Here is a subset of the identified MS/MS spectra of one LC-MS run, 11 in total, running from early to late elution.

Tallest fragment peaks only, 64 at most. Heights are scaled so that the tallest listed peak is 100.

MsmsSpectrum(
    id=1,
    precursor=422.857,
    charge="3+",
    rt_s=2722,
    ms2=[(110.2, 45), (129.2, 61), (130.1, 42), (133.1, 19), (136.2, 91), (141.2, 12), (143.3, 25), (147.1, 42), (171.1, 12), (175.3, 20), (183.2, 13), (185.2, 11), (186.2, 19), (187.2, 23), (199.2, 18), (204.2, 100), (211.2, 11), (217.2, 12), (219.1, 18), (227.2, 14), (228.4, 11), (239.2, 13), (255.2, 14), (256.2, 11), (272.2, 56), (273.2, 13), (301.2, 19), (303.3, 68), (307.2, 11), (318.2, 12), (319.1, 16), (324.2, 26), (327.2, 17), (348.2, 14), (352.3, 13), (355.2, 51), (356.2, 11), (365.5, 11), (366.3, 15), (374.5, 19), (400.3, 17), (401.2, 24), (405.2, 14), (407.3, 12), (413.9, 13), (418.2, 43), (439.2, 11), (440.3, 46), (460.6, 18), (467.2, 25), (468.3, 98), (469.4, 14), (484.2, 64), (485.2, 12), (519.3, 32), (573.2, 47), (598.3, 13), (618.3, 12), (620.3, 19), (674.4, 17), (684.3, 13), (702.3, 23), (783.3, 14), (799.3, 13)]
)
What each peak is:
- y2, 204.2
- Y immonium, 136.2
- y3, 303.3
- b3, 484.2
- y1-H2O, 129.2
- H immonium, 110.2
- y4, 418.2
- y1, 147.1
- y5, 519.3
- b4 2+, 324.2
- y4-NH3, 401.2
- y2-NH3, 187.2
- y2-H2O, 186.2
- y6, 620.3
- a2, 319.1
- y7, 783.3
- b3 M+1, 485.2
First choice: C[+57.0215]WHYTTDVGK (prob. 99%)

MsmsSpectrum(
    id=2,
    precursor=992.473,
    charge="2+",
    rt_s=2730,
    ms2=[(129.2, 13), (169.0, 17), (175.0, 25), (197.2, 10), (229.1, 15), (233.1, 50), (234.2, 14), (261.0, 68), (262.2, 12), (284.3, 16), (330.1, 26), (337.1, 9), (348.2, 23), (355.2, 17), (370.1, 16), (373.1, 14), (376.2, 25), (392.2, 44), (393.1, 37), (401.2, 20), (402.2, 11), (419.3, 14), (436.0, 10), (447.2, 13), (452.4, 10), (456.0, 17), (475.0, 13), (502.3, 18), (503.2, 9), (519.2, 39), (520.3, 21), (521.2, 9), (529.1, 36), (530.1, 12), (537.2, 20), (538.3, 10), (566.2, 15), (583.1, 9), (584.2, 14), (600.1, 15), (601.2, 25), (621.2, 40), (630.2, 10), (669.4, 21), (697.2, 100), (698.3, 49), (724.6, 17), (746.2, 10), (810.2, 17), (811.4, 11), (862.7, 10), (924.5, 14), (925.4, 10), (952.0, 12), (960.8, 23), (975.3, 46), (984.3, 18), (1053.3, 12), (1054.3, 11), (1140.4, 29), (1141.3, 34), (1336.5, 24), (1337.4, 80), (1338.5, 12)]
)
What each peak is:
- y6, 697.2
- b2, 261.0
- a2, 233.1
- y6 M+1, 698.3
- y3, 392.2
- y4, 529.1
- y10, 1140.4
- b3-H2O, 330.1
- y1, 175.0
- y12, 1336.5
- b3, 348.2
- b4-H2O, 401.2
- b5-H2O, 502.3
- y7, 810.2
- y5, 600.1
- b4, 419.3
- y8, 924.5
- y4 M+1, 530.1
- y9, 1053.3
- y16 2+, 862.7
- b6-H2O, 630.2
- y5-NH3, 583.1
First choice: M[+15.9949]LSATQPVSENLPAHGC[+57.0215]R (prob. 99%)

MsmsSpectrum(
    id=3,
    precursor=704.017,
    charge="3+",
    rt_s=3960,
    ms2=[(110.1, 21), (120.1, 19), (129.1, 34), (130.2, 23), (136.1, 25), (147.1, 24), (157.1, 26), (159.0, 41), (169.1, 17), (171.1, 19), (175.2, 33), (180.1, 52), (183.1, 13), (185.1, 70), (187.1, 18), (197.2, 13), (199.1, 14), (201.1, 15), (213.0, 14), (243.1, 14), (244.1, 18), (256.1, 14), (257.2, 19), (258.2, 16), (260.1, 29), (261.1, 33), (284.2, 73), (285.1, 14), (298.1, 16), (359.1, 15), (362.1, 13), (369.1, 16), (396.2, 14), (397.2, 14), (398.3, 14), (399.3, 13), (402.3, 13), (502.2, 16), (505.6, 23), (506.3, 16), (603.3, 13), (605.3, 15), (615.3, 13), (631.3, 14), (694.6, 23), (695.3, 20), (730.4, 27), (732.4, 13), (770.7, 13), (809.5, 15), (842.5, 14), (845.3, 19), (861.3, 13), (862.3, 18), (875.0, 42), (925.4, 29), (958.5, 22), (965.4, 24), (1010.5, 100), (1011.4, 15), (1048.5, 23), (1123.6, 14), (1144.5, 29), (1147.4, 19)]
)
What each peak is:
- y15 2+, 875.0
- W immonium, 159.0
- y1, 175.2
- b2, 261.1
- y9, 1144.5
- y16 2+, 925.4
- y6, 730.4
- y1-H2O, 157.1
- y8, 958.5
- H immonium, 110.1
- y7, 845.3
- y3-H2O, 398.3
- b2-H2O, 243.1
- b3, 362.1
First choice: LM[+15.9949]TPVDGHVWLDGEQIQR (prob. 90%)

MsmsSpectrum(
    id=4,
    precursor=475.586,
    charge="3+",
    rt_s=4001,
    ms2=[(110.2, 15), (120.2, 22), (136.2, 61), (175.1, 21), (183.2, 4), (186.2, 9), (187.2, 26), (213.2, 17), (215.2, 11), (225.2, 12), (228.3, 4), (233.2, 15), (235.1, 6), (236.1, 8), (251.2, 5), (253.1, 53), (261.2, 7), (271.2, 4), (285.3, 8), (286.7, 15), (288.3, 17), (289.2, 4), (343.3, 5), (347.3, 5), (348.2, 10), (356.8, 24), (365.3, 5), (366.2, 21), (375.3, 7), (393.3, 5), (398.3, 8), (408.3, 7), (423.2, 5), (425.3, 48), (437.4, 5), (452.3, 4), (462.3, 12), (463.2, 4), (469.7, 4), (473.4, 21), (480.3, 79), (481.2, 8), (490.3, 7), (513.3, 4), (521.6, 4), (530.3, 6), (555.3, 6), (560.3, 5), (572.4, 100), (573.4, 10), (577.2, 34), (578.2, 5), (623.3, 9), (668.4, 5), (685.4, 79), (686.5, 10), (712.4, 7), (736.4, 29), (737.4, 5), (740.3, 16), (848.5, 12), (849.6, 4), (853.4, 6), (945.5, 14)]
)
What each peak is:
- y4, 572.4
- y5, 685.4
- b4, 480.3
- Y immonium, 136.2
- b2, 253.1
- y3, 425.3
- b5, 577.2
- F immonium, 120.2
- y7 2+, 473.4
- y1, 175.1
- b3, 366.2
- y3 2+, 213.2
- y2, 288.3
- b6, 740.3
- H immonium, 110.2
- y4 2+, 286.7
- y7, 945.5
- y6, 848.5
- b4-H2O, 462.3
- a2, 225.2
- y5 M+1, 686.5
- y4 M+1, 573.4
- b4 M+1, 481.2
- y3-NH3, 408.3
- b7, 853.4
- b2-H2O, 235.1
- y8 2+, 530.3
- y4-NH3, 555.3
- y5 2+, 343.3
- y5-NH3, 668.4
- b5 M+1, 578.2
- y2-NH3, 271.2
- y6 M+1, 849.6
First choice: DHINPYLFHLR (prob. 99%)

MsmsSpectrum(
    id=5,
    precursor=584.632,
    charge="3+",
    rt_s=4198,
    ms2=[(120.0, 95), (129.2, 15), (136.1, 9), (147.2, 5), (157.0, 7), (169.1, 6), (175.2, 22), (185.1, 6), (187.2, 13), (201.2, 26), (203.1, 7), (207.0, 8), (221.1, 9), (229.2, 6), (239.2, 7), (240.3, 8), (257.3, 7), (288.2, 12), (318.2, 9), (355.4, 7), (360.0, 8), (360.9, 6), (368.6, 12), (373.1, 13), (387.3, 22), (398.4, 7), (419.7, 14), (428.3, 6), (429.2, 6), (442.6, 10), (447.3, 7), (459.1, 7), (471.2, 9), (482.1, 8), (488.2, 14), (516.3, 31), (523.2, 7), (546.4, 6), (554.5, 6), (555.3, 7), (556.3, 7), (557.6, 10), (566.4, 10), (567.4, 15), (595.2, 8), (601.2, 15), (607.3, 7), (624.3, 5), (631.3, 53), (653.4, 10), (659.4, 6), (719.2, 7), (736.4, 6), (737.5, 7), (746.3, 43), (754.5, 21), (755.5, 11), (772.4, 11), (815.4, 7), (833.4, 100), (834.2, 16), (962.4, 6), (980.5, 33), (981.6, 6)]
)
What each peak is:
- y7, 833.4
- F immonium, 120.0
- y5, 631.3
- y6, 746.3
- y8, 980.5
- y4, 516.3
- y3, 387.3
- y1, 175.2
- y7 M+1, 834.2
- b2 2+, 129.2
- b5-NH3, 567.4
- y2, 288.2
- b7, 772.4
- b6-H2O, 653.4
- b5-H2O, 566.4
- b4, 471.2
- b2, 257.3
- b2-H2O, 239.2
- a2, 229.2
- y8-H2O, 962.4
- y8 M+1, 981.6
First choice: QKVDLSTFSDDEVLR (prob. 99%)

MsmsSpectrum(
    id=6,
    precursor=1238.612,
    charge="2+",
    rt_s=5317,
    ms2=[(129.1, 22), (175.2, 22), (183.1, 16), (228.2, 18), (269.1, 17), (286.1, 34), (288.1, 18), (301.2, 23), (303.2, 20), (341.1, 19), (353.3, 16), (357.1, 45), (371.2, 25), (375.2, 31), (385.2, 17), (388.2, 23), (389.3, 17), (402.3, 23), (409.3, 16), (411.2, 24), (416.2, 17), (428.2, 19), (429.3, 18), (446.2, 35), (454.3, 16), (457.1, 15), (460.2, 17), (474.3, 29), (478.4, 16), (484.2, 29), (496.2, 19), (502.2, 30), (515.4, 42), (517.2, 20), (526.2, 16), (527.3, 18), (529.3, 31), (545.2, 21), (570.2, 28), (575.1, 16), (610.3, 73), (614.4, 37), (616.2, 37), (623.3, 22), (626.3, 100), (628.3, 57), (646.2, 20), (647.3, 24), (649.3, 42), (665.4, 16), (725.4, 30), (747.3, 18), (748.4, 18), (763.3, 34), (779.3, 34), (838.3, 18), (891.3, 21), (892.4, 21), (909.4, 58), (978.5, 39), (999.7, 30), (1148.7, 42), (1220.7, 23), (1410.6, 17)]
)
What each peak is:
- y5, 626.3
- a8, 909.4
- b5, 649.3
- y10, 1148.7
- y8, 978.5
- y6, 763.3
- y4, 529.3
- b4, 502.2
- b4-H2O, 484.2
- a4, 474.3
- b3-NH3, 371.2
- b3, 388.2
- y1, 175.2
- y2, 288.1
First choice: [-17.0265]-QYLNFSSNDYLGLSQHPQIIR (prob. 99%)

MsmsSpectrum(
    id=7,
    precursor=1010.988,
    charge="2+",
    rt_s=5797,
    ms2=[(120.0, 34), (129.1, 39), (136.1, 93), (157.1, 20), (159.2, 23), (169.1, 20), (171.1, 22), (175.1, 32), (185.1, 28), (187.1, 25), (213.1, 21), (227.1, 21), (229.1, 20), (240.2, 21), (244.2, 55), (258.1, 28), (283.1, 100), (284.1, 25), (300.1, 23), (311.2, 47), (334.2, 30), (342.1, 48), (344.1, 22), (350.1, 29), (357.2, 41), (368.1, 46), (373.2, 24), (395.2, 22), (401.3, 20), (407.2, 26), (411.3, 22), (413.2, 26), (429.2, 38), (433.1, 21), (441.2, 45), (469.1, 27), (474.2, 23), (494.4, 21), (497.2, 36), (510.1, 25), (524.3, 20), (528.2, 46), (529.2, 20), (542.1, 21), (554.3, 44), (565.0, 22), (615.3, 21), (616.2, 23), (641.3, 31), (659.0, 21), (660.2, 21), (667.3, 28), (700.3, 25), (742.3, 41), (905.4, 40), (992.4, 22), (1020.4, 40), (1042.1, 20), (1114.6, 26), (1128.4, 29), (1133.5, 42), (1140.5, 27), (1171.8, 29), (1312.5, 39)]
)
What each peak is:
- Y immonium, 136.1
- b2, 244.2
- y9, 1133.5
- b3, 357.2
- y6, 742.3
- y8, 1020.4
- y7, 905.4
- y1, 175.1
- W immonium, 159.2
- y3, 433.1
First choice: GWLMDDAVLDYPLVEER (prob. 99%)

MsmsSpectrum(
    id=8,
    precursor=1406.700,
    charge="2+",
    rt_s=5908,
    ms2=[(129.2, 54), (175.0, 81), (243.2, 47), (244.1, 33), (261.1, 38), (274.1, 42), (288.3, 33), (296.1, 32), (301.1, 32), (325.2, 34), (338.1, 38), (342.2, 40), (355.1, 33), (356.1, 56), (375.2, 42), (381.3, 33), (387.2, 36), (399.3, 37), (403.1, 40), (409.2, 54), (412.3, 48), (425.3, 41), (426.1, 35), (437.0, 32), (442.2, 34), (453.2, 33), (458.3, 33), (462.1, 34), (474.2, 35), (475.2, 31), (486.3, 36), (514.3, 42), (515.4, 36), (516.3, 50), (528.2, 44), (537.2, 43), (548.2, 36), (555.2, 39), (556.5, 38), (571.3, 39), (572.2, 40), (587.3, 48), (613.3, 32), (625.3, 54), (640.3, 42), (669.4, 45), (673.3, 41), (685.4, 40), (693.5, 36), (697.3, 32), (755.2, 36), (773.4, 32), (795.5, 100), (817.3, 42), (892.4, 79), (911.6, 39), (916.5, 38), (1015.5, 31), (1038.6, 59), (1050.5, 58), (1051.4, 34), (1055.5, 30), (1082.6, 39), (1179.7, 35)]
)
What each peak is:
- y7, 795.5
- y1, 175.0
- y10, 1038.6
- y5, 625.3
- b3, 274.1
- y3, 425.3
- y21 2+, 1082.6
- y2, 288.3
- b4, 437.0
First choice: GTDYPDPVQAAFIAEQAGADGITVHLR (prob. 90%)

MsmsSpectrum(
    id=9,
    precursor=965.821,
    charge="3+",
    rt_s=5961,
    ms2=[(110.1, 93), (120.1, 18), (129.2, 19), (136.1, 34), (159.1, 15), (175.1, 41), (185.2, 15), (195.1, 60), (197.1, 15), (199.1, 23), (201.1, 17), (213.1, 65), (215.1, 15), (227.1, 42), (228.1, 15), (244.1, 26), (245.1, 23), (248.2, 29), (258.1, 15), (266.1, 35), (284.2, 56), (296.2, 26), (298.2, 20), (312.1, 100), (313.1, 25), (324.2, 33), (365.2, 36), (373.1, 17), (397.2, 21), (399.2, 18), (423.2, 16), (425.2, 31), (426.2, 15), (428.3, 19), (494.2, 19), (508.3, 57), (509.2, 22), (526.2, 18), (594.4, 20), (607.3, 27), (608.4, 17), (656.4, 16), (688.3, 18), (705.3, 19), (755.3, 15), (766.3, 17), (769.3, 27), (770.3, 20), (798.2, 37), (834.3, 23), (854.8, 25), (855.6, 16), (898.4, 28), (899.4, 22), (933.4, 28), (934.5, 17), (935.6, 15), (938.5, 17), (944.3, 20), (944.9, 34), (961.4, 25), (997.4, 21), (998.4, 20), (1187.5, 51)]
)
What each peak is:
- H immonium, 110.1
- b2, 195.1
- y10, 1187.5
- y1, 175.1
- b14 2+, 798.2
- b4, 365.2
- b3, 266.1
- Y immonium, 136.1
- b15 2+, 854.8
- a9 or y8, 961.4
- y10 2+, 594.4
- b12 2+, 688.3
First choice: HGAVSVM[+15.9949]QYRDDGYLPEALLNYLVR (prob. 90%)

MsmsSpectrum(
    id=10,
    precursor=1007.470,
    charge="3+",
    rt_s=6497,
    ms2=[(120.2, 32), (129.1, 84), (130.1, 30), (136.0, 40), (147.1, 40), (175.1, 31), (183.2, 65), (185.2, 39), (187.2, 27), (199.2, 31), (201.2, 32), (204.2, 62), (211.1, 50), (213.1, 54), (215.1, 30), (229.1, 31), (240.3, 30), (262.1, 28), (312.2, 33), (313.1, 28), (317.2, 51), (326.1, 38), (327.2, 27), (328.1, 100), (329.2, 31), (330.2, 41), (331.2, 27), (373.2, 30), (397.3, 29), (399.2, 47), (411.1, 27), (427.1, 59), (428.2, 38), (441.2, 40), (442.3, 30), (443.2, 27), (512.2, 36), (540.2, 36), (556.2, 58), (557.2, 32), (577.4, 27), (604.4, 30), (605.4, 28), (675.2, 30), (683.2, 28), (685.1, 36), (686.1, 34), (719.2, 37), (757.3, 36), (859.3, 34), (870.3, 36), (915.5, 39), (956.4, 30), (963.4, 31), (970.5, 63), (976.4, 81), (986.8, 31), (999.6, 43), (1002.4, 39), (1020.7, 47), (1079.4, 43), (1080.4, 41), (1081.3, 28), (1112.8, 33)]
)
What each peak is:
- y1-H2O, 129.1
- a2, 183.2
- y2, 204.2
- y3, 317.2
- b2, 211.1
- y10, 1079.4
- b4, 441.2
- y1, 147.1
- b3, 326.1
- y7, 719.2
- b5, 540.2
- y6, 604.4
First choice: LPDDVEEAIEAEMEKEITC[+57.0215]VDSAELGK (prob. 90%)

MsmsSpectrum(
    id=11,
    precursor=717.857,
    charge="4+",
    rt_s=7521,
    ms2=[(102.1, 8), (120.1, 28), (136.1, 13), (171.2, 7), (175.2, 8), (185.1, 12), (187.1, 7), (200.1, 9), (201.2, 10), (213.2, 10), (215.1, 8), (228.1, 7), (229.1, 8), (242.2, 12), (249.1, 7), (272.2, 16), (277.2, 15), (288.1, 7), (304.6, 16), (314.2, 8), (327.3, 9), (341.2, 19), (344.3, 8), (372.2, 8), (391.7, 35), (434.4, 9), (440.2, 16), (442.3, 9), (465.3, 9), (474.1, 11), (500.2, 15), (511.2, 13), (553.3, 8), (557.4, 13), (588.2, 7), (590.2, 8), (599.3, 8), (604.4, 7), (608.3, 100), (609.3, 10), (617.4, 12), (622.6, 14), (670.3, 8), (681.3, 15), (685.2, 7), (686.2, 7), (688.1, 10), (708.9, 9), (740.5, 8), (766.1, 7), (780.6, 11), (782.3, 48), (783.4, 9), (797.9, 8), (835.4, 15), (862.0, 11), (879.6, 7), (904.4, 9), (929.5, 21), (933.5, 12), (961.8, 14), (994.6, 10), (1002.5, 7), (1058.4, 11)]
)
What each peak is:
- y5, 608.3
- F immonium, 120.1
- b8-NH3, 929.5
- y5 2+, 304.6
- b2, 277.2
- y7, 835.4
- b4-H2O, 500.2
- y4, 511.2
- Y immonium, 136.1
- b5, 617.4
- y14 2+, 862.0
- y5 M+1, 609.3
- b15 2+, 904.4
- y12 2+, 740.5
- a1, 102.1
- b6-H2O, 670.3
- b3-H2O, 372.2
- y13 2+, 797.9
- b5-H2O, 599.3
- y5-H2O, 590.2
- a2, 249.1
First choice: EFIQVAEEAEQDFRDLLNIPSNYK (prob. 90%)

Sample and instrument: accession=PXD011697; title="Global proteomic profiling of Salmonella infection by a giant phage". The sample material stems from Salmonella phage SPN3US. Experimental condition: material: cells; medium: M9CA medium with glucose. Cleavage enzyme: trypsin. The measurements were made on Orbitrap Fusion Lumos. Fragments were measured at unit resolution, so match them within 0.5 m/z.